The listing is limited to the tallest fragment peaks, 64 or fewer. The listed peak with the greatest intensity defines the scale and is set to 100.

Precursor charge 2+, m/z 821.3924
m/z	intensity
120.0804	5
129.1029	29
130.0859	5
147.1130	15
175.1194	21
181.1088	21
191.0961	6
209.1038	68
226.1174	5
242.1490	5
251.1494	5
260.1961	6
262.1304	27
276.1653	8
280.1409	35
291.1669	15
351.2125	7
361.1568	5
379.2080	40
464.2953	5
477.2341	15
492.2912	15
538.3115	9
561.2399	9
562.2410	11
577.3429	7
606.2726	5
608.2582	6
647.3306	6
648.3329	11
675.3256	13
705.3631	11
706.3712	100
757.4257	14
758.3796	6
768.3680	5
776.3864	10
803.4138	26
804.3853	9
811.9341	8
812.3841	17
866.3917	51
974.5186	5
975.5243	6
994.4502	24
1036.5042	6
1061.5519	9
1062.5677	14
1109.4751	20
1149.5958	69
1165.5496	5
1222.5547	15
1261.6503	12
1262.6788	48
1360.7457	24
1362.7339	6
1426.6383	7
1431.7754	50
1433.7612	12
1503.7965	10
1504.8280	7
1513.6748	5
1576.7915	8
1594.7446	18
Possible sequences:
#1 KSGFLDGAPYEGEGSK, probability 99%
Modified residues: none; Bonds covered: 11 of 15; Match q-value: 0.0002; Taxon: Streptomyces rimosus
Peaks accounted for: y1 (147.1130), y3 (291.1669), y5 (477.2341), y6 (606.2726), y8 (866.3917), y10 (994.4502), y11 (1109.4751), y14 (1426.6383), y15 (1513.6748), b6 (648.3329), b7 (705.3631), b8 (776.3864), b10 (1036.5042), b11 (1165.5496), b12 (1222.5547), y1-H2O (129.1029), y1-NH3 (130.0859), b8-H2O (758.3796), precursor-H2O++ (812.3841), internal GAP (226.1174), imm. F (120.0804)

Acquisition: The sample was prepared from Streptomyces rimosus subsp. rimosus. enzyme=trypsin. Measured on Q Exactive HF. Fragments with a clear isotope pattern were recalculated as singly charged ions.